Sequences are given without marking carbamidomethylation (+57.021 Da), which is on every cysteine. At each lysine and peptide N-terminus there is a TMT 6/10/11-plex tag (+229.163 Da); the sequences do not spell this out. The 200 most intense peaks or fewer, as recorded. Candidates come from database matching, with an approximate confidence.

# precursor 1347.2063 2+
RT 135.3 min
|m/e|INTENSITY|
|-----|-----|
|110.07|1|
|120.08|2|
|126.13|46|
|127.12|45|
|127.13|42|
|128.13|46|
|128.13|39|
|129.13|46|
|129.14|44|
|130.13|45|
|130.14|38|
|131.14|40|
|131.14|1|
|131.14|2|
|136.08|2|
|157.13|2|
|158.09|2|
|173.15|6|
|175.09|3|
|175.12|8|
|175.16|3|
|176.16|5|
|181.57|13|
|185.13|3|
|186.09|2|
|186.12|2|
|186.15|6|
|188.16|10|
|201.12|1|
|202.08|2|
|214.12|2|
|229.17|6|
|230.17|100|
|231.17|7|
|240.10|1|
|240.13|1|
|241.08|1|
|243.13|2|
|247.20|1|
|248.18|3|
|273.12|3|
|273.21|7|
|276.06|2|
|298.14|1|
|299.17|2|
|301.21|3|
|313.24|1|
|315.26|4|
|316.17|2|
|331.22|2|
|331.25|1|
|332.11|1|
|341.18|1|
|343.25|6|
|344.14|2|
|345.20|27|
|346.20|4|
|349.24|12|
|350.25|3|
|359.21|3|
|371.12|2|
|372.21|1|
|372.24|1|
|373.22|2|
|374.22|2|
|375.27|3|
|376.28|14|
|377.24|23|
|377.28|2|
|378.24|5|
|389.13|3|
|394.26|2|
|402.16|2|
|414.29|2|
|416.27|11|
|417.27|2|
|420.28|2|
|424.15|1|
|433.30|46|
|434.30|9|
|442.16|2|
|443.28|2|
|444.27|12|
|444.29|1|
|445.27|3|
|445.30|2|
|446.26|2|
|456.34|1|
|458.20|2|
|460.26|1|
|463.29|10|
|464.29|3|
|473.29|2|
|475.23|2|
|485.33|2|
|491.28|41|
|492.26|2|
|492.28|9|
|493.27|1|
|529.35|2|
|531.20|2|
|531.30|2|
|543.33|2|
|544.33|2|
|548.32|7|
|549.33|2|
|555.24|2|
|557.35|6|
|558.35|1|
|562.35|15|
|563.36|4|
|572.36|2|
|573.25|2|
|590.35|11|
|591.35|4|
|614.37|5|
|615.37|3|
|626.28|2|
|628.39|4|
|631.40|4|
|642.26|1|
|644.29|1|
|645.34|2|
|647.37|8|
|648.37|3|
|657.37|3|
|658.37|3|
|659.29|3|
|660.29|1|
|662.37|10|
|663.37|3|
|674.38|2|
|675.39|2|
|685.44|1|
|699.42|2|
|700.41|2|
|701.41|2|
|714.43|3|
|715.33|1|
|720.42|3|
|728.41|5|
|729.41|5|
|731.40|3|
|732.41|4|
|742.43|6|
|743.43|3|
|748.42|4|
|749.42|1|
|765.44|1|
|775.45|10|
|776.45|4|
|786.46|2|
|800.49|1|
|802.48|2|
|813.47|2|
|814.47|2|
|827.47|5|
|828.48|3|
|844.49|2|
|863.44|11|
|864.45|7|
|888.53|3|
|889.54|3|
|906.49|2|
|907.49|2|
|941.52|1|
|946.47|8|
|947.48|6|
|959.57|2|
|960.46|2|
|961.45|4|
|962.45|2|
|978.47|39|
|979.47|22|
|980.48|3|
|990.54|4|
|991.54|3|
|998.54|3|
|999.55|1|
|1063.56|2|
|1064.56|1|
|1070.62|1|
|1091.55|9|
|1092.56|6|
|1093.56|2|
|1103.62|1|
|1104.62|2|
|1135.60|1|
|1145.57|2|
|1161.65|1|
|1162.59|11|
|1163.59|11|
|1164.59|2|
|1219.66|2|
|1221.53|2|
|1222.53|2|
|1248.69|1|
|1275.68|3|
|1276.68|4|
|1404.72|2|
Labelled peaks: 376.28 y1+ +K, 433.30 y2+ +G, 548.32 y3+ +D, 662.37 y4+ +N, 775.45 y5+ +I, 888.53 y6+ +I, 959.57 y7+ +A, 377.24 b1+ +F, 491.28 b2+ +N, 590.35 b3+ +V, 647.37 b4+ +G, 748.42 b5+ +T, 863.44 b6+ +D, 978.47 b7+ +D, 1091.55 b8+ +I, 1162.59 b9+ +A, 1275.68 b10+ +I, 1404.72 b11+ +E, 416.27 y2-NH3+, 531.30 y3-NH3+, 960.46 b7-H2O+, 961.45 b7-NH3+, 1145.57 b9-NH3+, 349.24 a1+, 463.29 a2+, 562.35 a3+, 720.42 a5+, 1063.56 a8+, 157.13 int IA-CO, 158.09 int NA-CO, 185.13 int IA, 186.09 int NA, 186.12 int NV-CO, 202.08 int SN, 214.12 int NV, 243.13 int IE, 273.12 int SNA, 299.17 int NAI, 332.11 int TDD, 344.14 int DDI, 389.13 int GTDD, 402.16 int ESNA, 120.08 immonium F, 230.17 intact tag, 126.13 reporter ion, 127.12 reporter ion, 127.13 reporter ion, 128.13 reporter ion, 128.13 reporter ion, 129.13 reporter ion, 129.14 reporter ion, 130.13 reporter ion, 130.14 reporter ion, 131.14 reporter ion, 131.14 reporter ion, 131.14 reporter ion, 231.17 intact tag isotope, 350.25 a1+ isotope, 377.28 y1+ isotope, 378.24 b1+ isotope, 417.27 y2-NH3+ isotope, 434.30 y2+ isotope, 464.29 a2+ isotope, 492.28 b2+ isotope, 549.33 y3+ isotope, 563.36 a3+ isotope, 591.35 b3+ isotope, 648.37 b4+ isotope, 663.37 y4+ isotope, 749.42 b5+ isotope, 776.45 y5+ isotope, 864.45 b6+ isotope, 889.54 y6+ isotope, 962.45 b7-NH3+ isotope, 979.47 b7+ isotope, 980.48 b7+ 2nd isotope, 1064.56 a8+ isotope, 1092.56 b8+ isotope, 1093.56 b8+ 2nd isotope, 1163.59 b9+ isotope, 1164.59 b9+ 2nd isotope, 1276.68 b10+ isotope
Sequence: FNVGTDDIAIEESNAIINDGK
Assignment confidence: 0.99
Modifications: only the fixed ones | Precursor error: +0.7 ppm | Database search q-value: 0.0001 | Protein match: Neurexin-1 (Nrxn1, Q9CS84) | Position in protein: 1198-1218 | Order taken from the database: E12-N14

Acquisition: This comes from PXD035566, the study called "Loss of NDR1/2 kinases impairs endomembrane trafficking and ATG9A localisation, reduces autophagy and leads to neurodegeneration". The biological source of the sample is Mus musculus. Sample details: strain: C57BL/6J background; material: hippocampus; time: postnatal day 20; extract: total proteome (phospho-enrichment flow-through), high-pH reversed-phase fraction; tmt mix: 5 control and 5 Ndr1/2 double knockout hippocampi; fraction: high-pH fraction 4. For digestion, trypsin was used. For these measurements the instrument was Orbitrap Eclipse and fragmentation was done by HCD.